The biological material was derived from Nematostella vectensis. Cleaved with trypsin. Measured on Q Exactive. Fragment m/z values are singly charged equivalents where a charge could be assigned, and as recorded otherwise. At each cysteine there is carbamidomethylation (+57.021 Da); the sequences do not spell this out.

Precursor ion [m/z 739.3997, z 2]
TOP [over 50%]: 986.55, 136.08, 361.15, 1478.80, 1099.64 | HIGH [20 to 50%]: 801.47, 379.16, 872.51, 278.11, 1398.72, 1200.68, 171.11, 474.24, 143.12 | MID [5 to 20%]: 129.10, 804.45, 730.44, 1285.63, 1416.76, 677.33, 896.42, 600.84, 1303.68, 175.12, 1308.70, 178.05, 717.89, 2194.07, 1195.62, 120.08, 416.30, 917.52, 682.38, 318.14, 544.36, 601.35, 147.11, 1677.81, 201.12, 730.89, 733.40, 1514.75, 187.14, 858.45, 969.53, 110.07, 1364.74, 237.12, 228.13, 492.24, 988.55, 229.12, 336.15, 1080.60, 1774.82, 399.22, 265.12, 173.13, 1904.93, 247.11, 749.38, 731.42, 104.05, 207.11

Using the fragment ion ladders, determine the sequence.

The neutral mass of the precursor (m/z 739.3997, 2+) is 1476.785 Da.

y ions read from the C-terminal end; the starting point is water plus a proton (19.018):
y1 147.11: +128.09 = K
y3 416.30: +269.19 = possibly L/I + R
y4 544.36: +128.06 = Q
y5 730.44: +186.08 = W
y6 801.47: +71.03 = A
y7 872.51: +71.04 = A
y8 986.55: +114.04 = N
y9 1099.64: +113.09 = L/I
y10 1200.68: +101.04 = T
Interval from the last y ion to the full peptide (MH+): 277.11 = possibly N + Y

Take a proton (1.007) as the start and read the b series from the N-terminus:
b2 278.11: +277.10 = possibly N + Y
b3 379.16: +101.05 = T
b4 492.24: +113.08 = L/I
b6 677.33: +185.09 = possibly A + N, or G + Q

Result: [277.10 Da]TLNAAWQ[269.19 Da]K, incomplete where a mass is shown. L = Leu or Ile.

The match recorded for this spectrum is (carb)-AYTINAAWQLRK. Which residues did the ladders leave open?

277.10: (carb)-AY, 277.106 by calculation
269.19: LR, 269.185 by calculation
The whole peptide comes to 1476.784 Da, against 1476.785 measured.

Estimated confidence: highly likely, 90%
Marked peaks:
147.11 y1+
416.30 y3+
544.36 y4+
730.44 y5+
801.47 y6+
872.51 y7+
986.55 y8+
1099.64 y9+
1200.68 y10+
600.84 y10++
682.38 y11++
278.11 b2+
379.16 b3+
492.24 b4+
677.33 b6+
129.10 y1-H2O+
969.53 y8-NH3+
361.15 b3-H2O+
474.24 b4-H2O+
730.89 precursor-NH3++
228.13 internal IN
237.12 internal YT-CO
247.11 internal YT-H2O
265.12 internal YT
136.08 immonium Y